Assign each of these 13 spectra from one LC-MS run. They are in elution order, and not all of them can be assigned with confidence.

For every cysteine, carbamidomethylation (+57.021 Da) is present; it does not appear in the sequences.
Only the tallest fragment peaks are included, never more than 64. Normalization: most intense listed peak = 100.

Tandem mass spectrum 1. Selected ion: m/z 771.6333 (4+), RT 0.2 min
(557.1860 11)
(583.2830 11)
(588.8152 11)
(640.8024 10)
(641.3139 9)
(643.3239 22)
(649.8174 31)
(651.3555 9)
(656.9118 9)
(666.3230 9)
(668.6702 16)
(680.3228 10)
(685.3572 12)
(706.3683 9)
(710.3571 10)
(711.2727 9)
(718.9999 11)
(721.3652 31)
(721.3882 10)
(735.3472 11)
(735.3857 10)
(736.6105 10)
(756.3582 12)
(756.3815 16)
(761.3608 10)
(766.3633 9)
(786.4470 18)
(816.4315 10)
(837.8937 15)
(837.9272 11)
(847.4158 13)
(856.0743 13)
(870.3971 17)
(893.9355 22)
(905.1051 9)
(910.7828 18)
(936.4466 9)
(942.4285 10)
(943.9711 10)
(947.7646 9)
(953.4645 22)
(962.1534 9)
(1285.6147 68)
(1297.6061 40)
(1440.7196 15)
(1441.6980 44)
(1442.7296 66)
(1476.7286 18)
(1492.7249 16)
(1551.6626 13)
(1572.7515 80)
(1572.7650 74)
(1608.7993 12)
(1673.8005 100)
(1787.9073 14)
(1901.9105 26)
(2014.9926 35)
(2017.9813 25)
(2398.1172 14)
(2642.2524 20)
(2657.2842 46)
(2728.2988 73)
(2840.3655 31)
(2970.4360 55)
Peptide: LNQAGGDHYIIDLTMGVSSSAHIEYHVR 90%
Calculated mass: 3082.4931 Da | From protein: Replicative DNA helicase (dnaB, A0A3M7TDU1) | Order not shown by the fragments: N2-Q3, G5-I10, G16-V17, S18-H22, I23-R28
Annotated peaks: 583.28 is b11-NH3²⁺, 640.80 is b12-NH3²⁺, 643.32 is y11²⁺, 721.37 is y13²⁺, 756.38 is b14²⁺, 816.43 is y6, 893.94 is y16²⁺, 1285.61 is y11, 1297.61 is b12, 1441.70 is y13, 1476.73 is y27-H2O²⁺, 1572.77 is y14, 1673.80 is y15, 1901.91 is y17, 2014.99 is y18, 2657.28 is y24, 2728.30 is y25, 2970.44 is y27

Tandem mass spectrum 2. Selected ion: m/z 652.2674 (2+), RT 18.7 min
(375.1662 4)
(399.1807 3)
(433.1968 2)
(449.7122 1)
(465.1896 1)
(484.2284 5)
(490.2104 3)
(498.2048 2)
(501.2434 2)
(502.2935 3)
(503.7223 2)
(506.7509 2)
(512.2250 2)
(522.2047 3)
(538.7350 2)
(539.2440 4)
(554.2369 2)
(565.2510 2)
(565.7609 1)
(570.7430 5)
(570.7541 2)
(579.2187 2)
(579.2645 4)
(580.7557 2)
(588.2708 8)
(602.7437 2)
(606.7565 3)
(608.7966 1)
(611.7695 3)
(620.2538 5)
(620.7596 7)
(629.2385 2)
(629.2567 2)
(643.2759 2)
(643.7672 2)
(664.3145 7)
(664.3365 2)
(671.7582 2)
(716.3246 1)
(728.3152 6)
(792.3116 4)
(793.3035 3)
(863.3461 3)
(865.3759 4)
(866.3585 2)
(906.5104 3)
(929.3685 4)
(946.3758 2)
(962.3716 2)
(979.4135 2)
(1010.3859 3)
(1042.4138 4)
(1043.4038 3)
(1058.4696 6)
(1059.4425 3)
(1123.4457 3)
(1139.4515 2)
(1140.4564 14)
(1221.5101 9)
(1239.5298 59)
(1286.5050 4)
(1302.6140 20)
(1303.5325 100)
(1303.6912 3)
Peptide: YPNHYMGM[+15.9949]M[+15.9949]K 85% or none of these 15%
Calculated mass: 1302.5195 Da | Order not shown by the fragments: none
Annotated peaks: 375.17 is b3, 465.19 is y7²⁺, 484.23 is a4, 490.21 is y8-CH4SO²⁺, 498.20 is y4, 512.23 is b4, 522.20 is y8²⁺, 538.74 is y9-CH4SO²⁺, 565.25 is y5-CH4SO, 570.74 is y9²⁺, 579.22 is b9²⁺, 629.24 is y5, 728.32 is y6-CH4SO, 792.31 is y6, 863.35 is b7, 929.37 is y7, 979.41 is y8-CH4SO, 1010.39 is b8, 1043.40 is y8, 1123.45 is y9-NH3, 1140.46 is y9, 1303.53 is precursor

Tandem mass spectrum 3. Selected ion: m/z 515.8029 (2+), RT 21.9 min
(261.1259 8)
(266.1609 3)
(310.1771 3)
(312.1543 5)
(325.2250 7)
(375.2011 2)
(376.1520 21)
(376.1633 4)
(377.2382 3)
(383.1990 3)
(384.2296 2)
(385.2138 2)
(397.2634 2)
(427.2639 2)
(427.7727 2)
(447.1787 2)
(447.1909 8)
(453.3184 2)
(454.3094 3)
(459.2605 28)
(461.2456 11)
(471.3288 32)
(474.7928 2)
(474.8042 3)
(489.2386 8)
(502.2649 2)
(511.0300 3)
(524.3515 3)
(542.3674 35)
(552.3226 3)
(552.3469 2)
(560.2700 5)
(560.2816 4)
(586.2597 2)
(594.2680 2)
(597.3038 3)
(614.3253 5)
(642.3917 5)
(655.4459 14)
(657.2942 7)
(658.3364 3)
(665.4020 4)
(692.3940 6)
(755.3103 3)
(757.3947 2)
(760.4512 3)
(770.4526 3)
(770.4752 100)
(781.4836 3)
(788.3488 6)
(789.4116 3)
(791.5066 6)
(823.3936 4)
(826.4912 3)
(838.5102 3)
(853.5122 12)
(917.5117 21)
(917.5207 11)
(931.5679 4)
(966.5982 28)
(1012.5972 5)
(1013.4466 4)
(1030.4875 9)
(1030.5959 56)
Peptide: LM[+15.9949]DIAPVKK 99%
Calculated mass: 1029.5893 Da | Order not shown by the fragments: P6-K9
Annotated peaks: 261.13 is b2, 312.15 is b3-CH4SO, 325.23 is int PVK, 376.15 is b3, 447.19 is int M[+15.9949]DIA, 453.32 is y4-H2O, 454.31 is y4-NH3, 459.26 is y8²⁺, 461.25 is a4, 471.33 is y4, 489.24 is b4, 542.37 is y5, 560.27 is b5, 655.45 is y6, 692.39 is b7-CH4SO, 770.48 is y7, 853.51 is y8-CH4SO, 917.51 is y8, 1030.60 is precursor

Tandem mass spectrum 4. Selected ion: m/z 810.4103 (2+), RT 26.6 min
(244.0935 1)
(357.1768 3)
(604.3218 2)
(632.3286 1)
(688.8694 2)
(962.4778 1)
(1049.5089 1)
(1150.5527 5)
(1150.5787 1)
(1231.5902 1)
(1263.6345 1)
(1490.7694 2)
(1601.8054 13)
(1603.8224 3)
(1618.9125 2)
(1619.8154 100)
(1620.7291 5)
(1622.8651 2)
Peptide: ENLITSDKDTNLEK 90%
Calculated mass: 1618.8050 Da | From protein: Inosine-5'-monophosphate dehydrogenase (guaB, A0A3M7TJC8) | Order not shown by the fragments: D7-D9, T10-N11, L12-K14
Annotated peaks: 244.09 is b2, 357.18 is b3, 604.32 is y5, 632.33 is y11²⁺, 688.87 is y12²⁺, 962.48 is y8, 1049.51 is y9, 1150.55 is y10, 1231.59 is b11, 1263.63 is y11, 1490.77 is y13, 1619.82 is precursor

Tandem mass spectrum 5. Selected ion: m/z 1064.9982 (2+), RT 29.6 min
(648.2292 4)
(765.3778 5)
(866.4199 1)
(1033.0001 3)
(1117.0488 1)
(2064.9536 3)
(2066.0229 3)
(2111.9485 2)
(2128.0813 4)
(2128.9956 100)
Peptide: AQM[+15.9949]DADM[+15.9949]KNILTPEQYTK 60% or none of these 40%
Annotated peaks: 648.23 is b6, 765.38 is y6, 866.42 is y7, 1033.00 is precursor-CH4SO²⁺, 2129.00 is precursor

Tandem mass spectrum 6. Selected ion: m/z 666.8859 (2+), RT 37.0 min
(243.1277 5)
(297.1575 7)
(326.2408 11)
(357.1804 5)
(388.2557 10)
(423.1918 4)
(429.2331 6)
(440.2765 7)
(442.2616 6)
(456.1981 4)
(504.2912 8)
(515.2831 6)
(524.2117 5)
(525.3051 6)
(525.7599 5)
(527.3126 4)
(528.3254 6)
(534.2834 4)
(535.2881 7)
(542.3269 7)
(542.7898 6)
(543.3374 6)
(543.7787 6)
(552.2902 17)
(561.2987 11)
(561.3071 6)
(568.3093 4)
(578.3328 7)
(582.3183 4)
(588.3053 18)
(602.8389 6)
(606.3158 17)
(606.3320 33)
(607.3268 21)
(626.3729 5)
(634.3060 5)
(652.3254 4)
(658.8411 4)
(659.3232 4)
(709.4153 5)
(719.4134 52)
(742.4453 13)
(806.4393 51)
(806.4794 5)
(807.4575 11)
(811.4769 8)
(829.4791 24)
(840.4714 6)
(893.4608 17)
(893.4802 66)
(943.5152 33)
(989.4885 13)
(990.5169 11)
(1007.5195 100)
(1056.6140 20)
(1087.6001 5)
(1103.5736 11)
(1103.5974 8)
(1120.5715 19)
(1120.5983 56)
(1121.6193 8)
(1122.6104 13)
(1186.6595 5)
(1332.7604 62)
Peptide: VIINSSIAM[+15.9949]AVAK 99%
Calculated mass: 1331.7483 Da | Order not shown by the fragments: V1-I2, A10-A12
Annotated peaks: 326.24 is b3, 388.26 is y4, 527.31 is b5, 535.29 is y5, 542.33 is y6-CH4SO, 552.29 is y11-NH3²⁺, 606.33 is y6, 709.42 is b7-H2O, 719.41 is y7, 742.45 is y8-CH4SO, 806.44 is y8, 829.48 is y9-CH4SO, 893.48 is y9, 943.52 is y10-CH4SO, 1007.52 is y10, 1103.57 is y11-NH3, 1120.60 is y11, 1186.66 is b12, 1332.76 is precursor

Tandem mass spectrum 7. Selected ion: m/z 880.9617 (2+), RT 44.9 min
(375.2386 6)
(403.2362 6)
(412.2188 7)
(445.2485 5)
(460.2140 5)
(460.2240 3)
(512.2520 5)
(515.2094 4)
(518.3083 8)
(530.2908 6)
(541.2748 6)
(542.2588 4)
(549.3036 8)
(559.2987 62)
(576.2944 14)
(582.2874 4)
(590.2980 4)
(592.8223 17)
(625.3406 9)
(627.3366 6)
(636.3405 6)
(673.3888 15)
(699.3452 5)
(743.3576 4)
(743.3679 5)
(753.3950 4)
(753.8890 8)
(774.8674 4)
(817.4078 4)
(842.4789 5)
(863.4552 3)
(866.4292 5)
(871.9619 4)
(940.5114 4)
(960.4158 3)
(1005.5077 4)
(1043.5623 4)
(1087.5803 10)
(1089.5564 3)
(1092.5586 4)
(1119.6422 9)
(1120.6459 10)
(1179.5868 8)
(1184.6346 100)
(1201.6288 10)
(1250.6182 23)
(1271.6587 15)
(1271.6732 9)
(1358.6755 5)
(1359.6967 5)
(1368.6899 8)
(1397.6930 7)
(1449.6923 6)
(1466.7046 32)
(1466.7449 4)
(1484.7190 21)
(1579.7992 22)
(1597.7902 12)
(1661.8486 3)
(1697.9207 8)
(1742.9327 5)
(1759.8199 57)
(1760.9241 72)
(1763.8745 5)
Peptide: VGVFSSPPM[+15.9949]GLLPQTSK 99%
Calculated mass: 1759.9179 Da | From protein: DUF3324 domain-containing protein (D1632_18080, A0A3M7L871) | Order not shown by the fragments: G2-V3, P8-L11, P13-K17
Annotated peaks: 375.24 is a4, 403.24 is b4, 445.25 is y4-H2O, 512.25 is int PPM[+15.9949]GL, 592.82 is y11²⁺, 625.34 is int PPM[+15.9949]GLL, 627.34 is y12-H2O²⁺, 636.34 is y12²⁺, 673.39 is y6, 753.40 is y14²⁺, 871.96 is precursor-H2O²⁺, 1087.58 is y10, 1184.63 is y11, 1201.63 is b12, 1271.67 is y12, 1358.68 is y13, 1597.79 is b16-NH3, 1661.85 is y16, 1760.92 is precursor

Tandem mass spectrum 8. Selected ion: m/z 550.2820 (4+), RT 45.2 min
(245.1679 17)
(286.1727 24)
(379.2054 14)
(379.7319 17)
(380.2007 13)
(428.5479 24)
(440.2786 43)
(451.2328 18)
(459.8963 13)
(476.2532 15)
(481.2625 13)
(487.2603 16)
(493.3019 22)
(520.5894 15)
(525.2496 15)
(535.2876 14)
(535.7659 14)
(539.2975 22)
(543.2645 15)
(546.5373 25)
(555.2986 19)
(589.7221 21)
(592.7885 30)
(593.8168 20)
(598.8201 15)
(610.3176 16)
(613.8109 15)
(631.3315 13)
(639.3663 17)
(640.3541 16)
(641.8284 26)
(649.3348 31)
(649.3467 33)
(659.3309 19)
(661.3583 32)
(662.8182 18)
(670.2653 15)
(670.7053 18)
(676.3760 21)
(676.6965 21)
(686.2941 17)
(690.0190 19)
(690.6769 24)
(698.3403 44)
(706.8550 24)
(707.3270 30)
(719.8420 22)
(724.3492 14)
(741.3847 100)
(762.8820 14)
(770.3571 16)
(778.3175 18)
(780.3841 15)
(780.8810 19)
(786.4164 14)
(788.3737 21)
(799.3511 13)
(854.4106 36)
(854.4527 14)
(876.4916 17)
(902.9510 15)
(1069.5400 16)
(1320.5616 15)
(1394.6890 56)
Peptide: IQHIFFDLDNTIWDHRK 99%
Calculated mass: 2197.1069 Da | Order not shown by the fragments: I1-H3, I4-F5, N10-T11, H15-K17
Annotated peaks: 379.21 is b3, 440.28 is y3, 451.23 is b7²⁺, 520.59 is y12³⁺, 535.29 is y8²⁺, 555.30 is y4, 592.79 is y9²⁺, 639.37 is b5, 649.33 is y10²⁺, 698.34 is y11-NH3²⁺, 706.86 is y11²⁺, 724.35 is y5-NH3, 741.38 is y5, 780.38 is y12²⁺, 780.88 is y12²⁺+i, 786.42 is b6, 854.45 is y6, 1069.54 is y8, 1394.69 is y11-H2O

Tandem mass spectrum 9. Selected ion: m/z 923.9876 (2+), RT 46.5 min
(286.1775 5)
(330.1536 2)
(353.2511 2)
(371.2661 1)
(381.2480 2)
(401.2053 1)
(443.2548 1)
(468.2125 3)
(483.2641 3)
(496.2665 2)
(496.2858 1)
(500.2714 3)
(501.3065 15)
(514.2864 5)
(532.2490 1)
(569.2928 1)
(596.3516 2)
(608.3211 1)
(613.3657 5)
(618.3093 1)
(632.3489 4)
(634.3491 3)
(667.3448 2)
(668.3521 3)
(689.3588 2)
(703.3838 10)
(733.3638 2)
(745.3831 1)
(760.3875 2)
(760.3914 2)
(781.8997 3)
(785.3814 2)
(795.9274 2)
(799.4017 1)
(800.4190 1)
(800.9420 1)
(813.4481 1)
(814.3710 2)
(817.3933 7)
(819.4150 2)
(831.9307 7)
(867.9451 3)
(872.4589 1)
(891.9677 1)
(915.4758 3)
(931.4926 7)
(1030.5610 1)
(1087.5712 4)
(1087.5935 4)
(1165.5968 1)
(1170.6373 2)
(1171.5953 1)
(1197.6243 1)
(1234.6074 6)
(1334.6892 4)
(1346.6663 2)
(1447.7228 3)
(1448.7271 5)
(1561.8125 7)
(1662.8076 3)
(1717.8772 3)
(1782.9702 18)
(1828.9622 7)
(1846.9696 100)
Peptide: IATLDVM[+15.9949]GVLDAMPEKK 99%
Calculated mass: 1845.9580 Da | From protein: OmpH family outer membrane protein (D1631_04805, A0A3M7LE65) | Order not shown by the fragments: I1-A2, L10-D11, P14-K17
Annotated peaks: 286.18 is b3, 381.25 is b4-H2O, 401.21 is int ATLD, 496.29 is b5-H2O, 501.31 is y4, 514.29 is b5, 613.37 is b6, 632.35 is y5, 667.34 is y12²⁺, 703.38 is y6, 760.39 is b7, 799.40 is b8-H2O, 831.93 is y15²⁺, 915.48 is precursor-NH3²⁺, 931.49 is y8, 1030.56 is y9, 1087.57 is y10, 1197.62 is b12-H2O, 1234.61 is y11, 1346.67 is b13, 1448.73 is y13, 1561.81 is y14, 1846.97 is precursor

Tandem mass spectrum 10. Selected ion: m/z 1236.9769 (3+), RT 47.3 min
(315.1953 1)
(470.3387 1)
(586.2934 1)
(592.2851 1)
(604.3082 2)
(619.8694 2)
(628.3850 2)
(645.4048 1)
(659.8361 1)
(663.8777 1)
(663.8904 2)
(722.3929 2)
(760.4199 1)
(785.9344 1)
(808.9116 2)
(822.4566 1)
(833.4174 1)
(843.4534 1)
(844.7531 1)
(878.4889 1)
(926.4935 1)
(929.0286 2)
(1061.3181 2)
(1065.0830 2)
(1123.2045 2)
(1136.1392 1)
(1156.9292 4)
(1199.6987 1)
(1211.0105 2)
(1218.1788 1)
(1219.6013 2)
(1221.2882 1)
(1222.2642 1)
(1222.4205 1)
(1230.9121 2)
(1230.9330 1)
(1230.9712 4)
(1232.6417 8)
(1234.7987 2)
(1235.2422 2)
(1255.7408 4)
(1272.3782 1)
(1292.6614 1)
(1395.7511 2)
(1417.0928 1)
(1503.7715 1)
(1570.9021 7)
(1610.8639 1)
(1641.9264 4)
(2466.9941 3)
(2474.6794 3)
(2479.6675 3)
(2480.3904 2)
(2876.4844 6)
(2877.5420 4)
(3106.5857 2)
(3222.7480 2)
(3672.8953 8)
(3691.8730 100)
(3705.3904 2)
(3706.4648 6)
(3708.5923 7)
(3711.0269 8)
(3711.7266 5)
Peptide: QLTFNTQSNNQYAAGTLTNAPFAPIALTDKDKVR 90%
Calculated mass: 3707.8907 Da | Order not shown by the fragments: Q1-N5, T6-Q7, S8-L17, P21-F22, P24-T28, K30-R34
Annotated peaks: 586.29 is b5-H2O, 604.31 is b5, 619.87 is y11-NH3²⁺, 628.39 is y5-NH3, 645.40 is y5, 663.89 is y12²⁺, 760.42 is y6, 833.42 is b7, 843.45 is y7-H2O, 878.49 is y16²⁺, 929.03 is y17²⁺, 1230.97 is precursor-H2O³⁺, 1255.74 is y11, 1570.90 is y14, 1641.93 is y15, 2876.48 is y27

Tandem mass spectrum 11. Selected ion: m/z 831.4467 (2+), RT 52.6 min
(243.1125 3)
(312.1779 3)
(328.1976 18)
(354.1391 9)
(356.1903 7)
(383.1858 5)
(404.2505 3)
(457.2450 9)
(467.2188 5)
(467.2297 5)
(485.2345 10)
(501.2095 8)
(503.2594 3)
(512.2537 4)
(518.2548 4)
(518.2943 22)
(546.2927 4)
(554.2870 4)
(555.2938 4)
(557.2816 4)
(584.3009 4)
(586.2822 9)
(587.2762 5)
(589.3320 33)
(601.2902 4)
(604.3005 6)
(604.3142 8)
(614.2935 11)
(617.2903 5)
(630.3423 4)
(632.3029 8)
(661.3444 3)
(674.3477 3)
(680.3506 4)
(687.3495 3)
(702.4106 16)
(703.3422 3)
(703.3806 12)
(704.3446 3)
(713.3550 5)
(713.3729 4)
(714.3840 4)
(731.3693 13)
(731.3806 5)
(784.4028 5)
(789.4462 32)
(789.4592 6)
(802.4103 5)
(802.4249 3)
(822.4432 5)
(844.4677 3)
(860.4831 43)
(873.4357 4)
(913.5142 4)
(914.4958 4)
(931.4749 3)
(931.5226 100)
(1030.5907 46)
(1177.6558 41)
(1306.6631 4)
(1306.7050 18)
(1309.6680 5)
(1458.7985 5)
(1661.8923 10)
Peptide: NLGAEM[+15.9949]IKLEQSGKK 60% or none of these 40%
Annotated peaks: 328.20 is a4, 356.19 is b4, 467.23 is b5-H2O, 485.23 is b5, 589.33 is y10²⁺, 789.45 is y7, 822.44 is precursor-H2O²⁺, 873.44 is b8, 1177.66 is y10, 1306.71 is y11, 1661.89 is precursor
Likely also present: GGAGLQFVAASIANSGLK (2+), giving 404.25 is y4, 518.29 is y5, 702.41 is y7, 860.48 is y9, 931.52 is y10, 1030.59 is y11

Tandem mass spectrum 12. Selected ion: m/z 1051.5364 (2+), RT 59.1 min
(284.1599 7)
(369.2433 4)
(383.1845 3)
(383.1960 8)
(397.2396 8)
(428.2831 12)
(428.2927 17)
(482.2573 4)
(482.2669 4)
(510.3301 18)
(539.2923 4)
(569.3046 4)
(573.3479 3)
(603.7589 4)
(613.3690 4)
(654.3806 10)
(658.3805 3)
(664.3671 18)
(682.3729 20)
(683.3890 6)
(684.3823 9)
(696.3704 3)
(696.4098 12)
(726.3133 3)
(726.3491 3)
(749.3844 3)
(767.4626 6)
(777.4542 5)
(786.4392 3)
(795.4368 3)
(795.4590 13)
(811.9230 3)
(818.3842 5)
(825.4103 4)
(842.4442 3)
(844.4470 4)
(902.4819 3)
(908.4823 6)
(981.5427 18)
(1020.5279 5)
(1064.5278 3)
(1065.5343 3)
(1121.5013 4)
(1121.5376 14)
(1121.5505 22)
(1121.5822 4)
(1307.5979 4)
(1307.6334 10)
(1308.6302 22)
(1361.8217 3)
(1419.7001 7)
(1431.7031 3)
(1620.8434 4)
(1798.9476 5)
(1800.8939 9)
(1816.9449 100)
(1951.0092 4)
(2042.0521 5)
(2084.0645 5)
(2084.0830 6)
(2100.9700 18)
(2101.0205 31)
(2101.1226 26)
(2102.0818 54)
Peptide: GVIPDISITESMQDIIENK 60% or none of these 40%
Annotated peaks: 482.26 is b5, 654.38 is a7, 664.37 is b7-H2O, 682.37 is b7, 767.46 is a8, 777.45 is b8-H2O, 795.46 is b8, 1307.60 is y11

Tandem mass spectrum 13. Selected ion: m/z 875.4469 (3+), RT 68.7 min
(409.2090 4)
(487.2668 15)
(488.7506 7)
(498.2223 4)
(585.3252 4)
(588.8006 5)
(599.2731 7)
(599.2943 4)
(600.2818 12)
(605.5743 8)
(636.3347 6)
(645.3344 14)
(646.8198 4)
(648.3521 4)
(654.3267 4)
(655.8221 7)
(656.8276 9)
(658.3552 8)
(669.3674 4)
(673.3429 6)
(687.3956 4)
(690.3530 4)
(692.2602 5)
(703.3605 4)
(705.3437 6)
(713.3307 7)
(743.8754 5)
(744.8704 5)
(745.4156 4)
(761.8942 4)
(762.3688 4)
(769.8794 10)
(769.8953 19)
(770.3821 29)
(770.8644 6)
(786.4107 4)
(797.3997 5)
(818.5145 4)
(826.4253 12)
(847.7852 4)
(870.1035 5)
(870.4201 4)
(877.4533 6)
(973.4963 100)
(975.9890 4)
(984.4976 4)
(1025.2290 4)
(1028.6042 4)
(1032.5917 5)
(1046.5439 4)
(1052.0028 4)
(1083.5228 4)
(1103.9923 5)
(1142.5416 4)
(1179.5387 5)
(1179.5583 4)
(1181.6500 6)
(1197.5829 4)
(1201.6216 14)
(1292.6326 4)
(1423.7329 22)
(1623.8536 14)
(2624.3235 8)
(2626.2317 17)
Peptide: EDAFDIHIQQILDLPMVDAEAIK 90%
Calculated mass: 2623.3204 Da | From protein: Phosphoglucosamine mutase (glmM, A0A3M7LF06) | Order not shown by the fragments: E1-Q10, P15-M16, V17-K23
Annotated peaks: 599.27 is b10²⁺, 646.82 is b11-H2O²⁺, 655.82 is b11²⁺, 703.36 is b12-H2O²⁺, 745.42 is y7, 769.88 is b13²⁺, 769.90 is y14-NH3²⁺, 826.43 is b14²⁺, 973.50 is y9, 1179.54 is b10-H2O, 1181.65 is y21-H2O²⁺, 1201.62 is y11, 1292.63 is b11-H2O, 1423.73 is b12, 2624.32 is precursor

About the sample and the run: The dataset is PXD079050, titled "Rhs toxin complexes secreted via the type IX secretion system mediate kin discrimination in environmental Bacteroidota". The sample was sourced from Chryseobacterium nematophagum. Recorded for this sample: material: culture supernatant (secreted proteins); genotype: wild type; time: overnight culture; extract: TCA precipitation. The protease here was trypsin. Analysis was carried out on timsTOF HT.